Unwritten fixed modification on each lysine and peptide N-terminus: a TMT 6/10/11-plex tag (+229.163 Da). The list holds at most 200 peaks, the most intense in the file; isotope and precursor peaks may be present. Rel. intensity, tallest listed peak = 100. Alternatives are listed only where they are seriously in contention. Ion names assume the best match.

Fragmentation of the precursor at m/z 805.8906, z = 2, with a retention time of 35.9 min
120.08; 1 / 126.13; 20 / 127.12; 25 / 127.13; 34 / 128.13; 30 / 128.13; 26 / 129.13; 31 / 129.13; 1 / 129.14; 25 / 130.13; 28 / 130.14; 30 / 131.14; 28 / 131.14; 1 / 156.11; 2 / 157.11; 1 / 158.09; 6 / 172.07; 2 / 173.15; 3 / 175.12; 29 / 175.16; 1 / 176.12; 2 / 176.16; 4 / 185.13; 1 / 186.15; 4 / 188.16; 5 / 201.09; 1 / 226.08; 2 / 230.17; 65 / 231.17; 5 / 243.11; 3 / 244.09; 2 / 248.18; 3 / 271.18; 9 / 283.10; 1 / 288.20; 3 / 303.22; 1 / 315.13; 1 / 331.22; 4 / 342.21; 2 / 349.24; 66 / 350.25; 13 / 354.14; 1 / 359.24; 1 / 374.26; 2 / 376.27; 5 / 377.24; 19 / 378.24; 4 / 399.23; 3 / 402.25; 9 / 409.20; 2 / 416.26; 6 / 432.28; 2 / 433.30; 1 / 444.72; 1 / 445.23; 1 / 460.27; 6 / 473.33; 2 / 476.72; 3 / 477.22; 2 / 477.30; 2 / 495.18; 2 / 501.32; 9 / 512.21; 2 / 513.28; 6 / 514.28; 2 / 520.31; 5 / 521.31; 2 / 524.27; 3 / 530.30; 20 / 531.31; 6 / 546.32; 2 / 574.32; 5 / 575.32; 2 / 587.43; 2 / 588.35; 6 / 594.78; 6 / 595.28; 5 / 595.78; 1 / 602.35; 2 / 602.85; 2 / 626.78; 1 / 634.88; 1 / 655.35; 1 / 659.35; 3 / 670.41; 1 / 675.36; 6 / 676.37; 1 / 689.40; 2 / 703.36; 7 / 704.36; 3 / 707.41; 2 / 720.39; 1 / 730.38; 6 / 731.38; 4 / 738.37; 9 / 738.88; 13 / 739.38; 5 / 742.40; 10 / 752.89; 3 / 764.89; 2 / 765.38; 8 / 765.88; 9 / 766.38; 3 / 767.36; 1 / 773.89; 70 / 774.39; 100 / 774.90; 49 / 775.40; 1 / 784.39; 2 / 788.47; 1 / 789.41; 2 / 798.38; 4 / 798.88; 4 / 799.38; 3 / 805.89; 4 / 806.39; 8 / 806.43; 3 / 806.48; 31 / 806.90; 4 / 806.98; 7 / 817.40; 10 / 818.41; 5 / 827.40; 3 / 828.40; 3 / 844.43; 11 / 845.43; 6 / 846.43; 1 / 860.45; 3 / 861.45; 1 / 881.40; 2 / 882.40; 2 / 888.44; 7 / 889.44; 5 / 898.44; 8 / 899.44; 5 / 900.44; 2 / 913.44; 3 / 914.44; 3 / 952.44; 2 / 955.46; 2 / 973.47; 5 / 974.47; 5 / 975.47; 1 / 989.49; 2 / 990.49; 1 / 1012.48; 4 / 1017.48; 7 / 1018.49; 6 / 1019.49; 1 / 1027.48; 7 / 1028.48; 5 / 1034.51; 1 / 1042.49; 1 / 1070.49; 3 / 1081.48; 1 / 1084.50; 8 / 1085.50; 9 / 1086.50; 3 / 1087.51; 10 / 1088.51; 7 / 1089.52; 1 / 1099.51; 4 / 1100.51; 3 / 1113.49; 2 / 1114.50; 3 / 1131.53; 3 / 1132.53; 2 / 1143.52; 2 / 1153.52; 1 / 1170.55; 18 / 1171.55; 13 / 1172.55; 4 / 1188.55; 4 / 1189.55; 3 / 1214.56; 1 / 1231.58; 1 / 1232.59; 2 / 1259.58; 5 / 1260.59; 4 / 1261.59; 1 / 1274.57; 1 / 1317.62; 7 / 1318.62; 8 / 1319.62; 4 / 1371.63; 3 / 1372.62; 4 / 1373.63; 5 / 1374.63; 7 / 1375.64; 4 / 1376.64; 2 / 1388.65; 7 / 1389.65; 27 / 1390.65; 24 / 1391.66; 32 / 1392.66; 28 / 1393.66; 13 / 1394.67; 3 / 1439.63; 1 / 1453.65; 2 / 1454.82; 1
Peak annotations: y1 = 175.12; y2 = 288.20; y3 = 359.24; y4 = 416.26; y5 = 530.30; y6 = 659.35; y7 = 730.38; y8 = 844.43; y9 = 973.47; y10 = 1087.51; b1 = 377.24; b2 = 524.27; b4 = 767.36; b5 = 881.40; b6 = 952.44; b7 = 1081.48; y1-H2O = 157.11; y1-NH3 = 158.09; y2-NH3 = 271.18; y3-NH3 = 342.21; y4-NH3 = 399.23; y5-NH3 = 513.28; y8-NH3 = 827.40; y9-H2O = 955.46; y10-NH3 = 1070.49; y11-CH4SO = 1170.55; b2-CH4SO = 460.27; b3-CH4SO = 574.32; b4-CH4SO = 703.36; b5-CH4SO = 817.40; b6-CH4SO = 888.44; b7-CH4SO = 1017.48; b8-CH4SO = 1131.53; b9-CH4SO = 1188.55; b10-CH4SO = 1259.58; a1 = 349.24; precursor-CH4SO^2 = 773.89; precursor^2 = 805.89; int NGA = 243.11; int ENA = 315.13; imm F = 120.08; intact tag = 230.17; reporter = 126.13; reporter = 127.12; reporter = 127.13; reporter = 128.13; reporter = 128.13; reporter = 129.13; reporter = 129.13; reporter = 129.14; reporter = 130.13; reporter = 130.14; reporter = 131.14; reporter = 131.14; y1 isotope = 176.12; intact tag isotope = 231.17; a1 isotope = 350.25; b1 isotope = 378.24; y5-NH3 isotope = 514.28; y5 isotope = 531.31; b3-CH4SO isotope = 575.32; b4-CH4SO isotope = 704.36; y7 isotope = 731.38; precursor-CH4SO^2 isotope = 774.39; precursor-CH4SO^2 2nd isotope = 774.90; precursor-CH4SO^2 3rd isotope = 775.40; precursor^2 isotope = 806.39; precursor^2 2nd isotope = 806.90; b5-CH4SO isotope = 818.41; y8-NH3 isotope = 828.40; y8 isotope = 845.43; y8 2nd isotope = 846.43; b5 isotope = 882.40; b6-CH4SO isotope = 889.44; y9 isotope = 974.47; y9 2nd isotope = 975.47; b7-CH4SO isotope = 1018.49; b7-CH4SO 2nd isotope = 1019.49; y10 isotope = 1088.51; y10 2nd isotope = 1089.52; b8-CH4SO isotope = 1132.53; y11-CH4SO isotope = 1171.55; y11-CH4SO 2nd isotope = 1172.55; b9-CH4SO isotope = 1189.55; b10-CH4SO isotope = 1260.59; b10-CH4SO 2nd isotope = 1261.59
Possible identities:
#1 FM[Oxidation]NENAENGALR (99%)
Modifications: oxidation on M2; Formula: C64[13C]4H108N19[15N]O23S; Calculated monoisotopic mass: 1609.7721 Da; Mass error: -3.4 ppm; Bonds covered: 11 of 11; Precursor neutral mass: 1609.767 Da; Stretches of unproven order: none

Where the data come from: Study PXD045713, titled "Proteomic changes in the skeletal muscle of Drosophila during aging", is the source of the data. Organism(s): Drosophila melanogaster. Sample details: run type: fraction series; strain: w1118; material: thorax (skeletal muscle), male; mixed conditions: age 1 week and 8 weeks; fraction: 10. The proteins had been digested by trypsin. Acquisition: HCD on Orbitrap Fusion.